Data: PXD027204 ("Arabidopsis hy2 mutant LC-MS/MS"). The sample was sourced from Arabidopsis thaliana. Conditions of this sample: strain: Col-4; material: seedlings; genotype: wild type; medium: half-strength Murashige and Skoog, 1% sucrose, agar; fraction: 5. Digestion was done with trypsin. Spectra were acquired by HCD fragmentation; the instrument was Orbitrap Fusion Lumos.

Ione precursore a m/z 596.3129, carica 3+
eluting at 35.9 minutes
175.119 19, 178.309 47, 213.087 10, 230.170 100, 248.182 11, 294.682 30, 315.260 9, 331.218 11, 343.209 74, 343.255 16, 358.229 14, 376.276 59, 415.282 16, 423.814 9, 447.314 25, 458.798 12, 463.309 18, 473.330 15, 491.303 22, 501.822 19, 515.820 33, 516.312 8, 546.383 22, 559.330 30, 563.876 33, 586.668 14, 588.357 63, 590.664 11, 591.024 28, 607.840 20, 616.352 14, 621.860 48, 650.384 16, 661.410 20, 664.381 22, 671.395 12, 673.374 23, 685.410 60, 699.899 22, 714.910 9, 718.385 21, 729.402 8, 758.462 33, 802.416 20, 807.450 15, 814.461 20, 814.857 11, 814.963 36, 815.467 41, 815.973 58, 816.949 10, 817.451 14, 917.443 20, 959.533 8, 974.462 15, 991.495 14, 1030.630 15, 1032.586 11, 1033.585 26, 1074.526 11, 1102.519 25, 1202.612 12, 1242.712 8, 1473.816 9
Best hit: (tmt)-TLDGGEDGQPPDK(tmt)
Certainty: firm
Chemical formula: C70[13C]8H125N17[15N]2O28; Calculated monoisotopic mass: 1785.9151 Da; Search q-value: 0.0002; Residues the ladder does not order: L2-D3
Assignments:
- 230.170: whole tag
- 294.682: y3^2
- 331.218: b1
- 343.209: y4^2
- 376.276: y1
- 491.303: y2
- 559.330: b3
- 588.357: y3
- 616.352: b4
- 673.374: b5
- 685.410: y4
- 802.416: b6
- 917.443: b7
- 974.462: b8
- 1074.526: a9
- 1102.519: b9
Probable co-eluting peptide: (tmt)-K(tmt)LESNPDVAK(tmt) (3+, m/z 596.70): y2 447.314, y3 546.383, y4 661.410, y5 758.462, y7 959.533, b5 1030.630, b7 1242.712